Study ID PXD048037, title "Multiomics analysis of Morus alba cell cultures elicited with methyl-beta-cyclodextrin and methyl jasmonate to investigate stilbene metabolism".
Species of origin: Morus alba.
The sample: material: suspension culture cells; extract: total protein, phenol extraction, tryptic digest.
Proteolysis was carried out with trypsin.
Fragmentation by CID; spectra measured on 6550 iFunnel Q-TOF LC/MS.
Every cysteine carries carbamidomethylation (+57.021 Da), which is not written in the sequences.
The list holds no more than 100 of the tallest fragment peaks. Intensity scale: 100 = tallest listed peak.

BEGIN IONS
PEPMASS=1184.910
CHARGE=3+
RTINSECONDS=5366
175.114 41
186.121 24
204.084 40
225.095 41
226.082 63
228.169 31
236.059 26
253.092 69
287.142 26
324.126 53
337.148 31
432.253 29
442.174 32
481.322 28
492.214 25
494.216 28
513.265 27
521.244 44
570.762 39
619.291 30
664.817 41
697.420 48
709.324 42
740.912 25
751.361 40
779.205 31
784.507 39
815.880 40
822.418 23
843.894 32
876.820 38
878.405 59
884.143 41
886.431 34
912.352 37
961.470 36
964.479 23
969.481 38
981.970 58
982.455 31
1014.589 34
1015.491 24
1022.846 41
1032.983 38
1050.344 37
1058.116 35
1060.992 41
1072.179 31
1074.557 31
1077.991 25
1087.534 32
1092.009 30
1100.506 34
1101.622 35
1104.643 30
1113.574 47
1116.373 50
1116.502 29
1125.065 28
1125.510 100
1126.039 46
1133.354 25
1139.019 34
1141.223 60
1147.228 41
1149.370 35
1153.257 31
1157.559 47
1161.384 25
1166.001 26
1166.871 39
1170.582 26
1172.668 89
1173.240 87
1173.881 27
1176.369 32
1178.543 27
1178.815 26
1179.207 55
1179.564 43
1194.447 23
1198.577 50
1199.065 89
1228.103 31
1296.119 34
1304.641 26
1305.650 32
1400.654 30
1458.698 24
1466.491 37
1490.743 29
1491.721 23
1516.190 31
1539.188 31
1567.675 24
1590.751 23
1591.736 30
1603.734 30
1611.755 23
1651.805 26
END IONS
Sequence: DHASVQINVGHLDENGIYTGQFSTFALCGFVR (prob. 90%)
Modifications: only the fixed ones; Molecular formula: C157H234N44O49S; Calculated mass: 3551.6892 Da; Share of listed intensity explained: 22%; Protein: 40S ribosomal protein S21 (L484_023537, W9R6P8); Location: 28-59
Fragment annotation:
m/z 175.11: y1
m/z 225.10: a2
m/z 253.09: b2
m/z 324.13: b3
m/z 492.21: b5-H2O
m/z 570.76: y10-NH3^2+
m/z 751.36: b7
m/z 822.42: y7
m/z 843.89: b16^2+
m/z 964.48: b9
m/z 969.48: y8
m/z 981.97: b18^2+
m/z 1060.99: b20^2+
m/z 1116.50: b21-NH3^2+
m/z 1157.56: y10
m/z 1179.21: precursor-NH3^3+
m/z 1198.58: b22^2+
m/z 1304.64: y11
m/z 1305.65: y11 iso1
m/z 1590.75: y14
m/z 1611.76: b15-H2O